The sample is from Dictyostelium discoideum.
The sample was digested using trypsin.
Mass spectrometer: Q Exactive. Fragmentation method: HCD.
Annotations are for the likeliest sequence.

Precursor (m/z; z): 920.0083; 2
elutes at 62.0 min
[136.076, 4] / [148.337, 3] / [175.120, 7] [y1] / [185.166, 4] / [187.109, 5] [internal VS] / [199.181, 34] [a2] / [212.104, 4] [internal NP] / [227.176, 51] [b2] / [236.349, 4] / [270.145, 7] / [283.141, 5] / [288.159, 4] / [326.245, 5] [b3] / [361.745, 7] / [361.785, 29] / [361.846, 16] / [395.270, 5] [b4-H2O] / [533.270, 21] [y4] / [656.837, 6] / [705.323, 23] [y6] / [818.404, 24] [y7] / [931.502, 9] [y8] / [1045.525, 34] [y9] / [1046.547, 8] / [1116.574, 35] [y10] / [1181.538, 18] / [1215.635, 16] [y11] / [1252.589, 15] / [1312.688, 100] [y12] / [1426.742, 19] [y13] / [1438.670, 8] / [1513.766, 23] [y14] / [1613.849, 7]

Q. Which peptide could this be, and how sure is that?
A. {"IIVSNPVANLLGDEQTR": "99%"}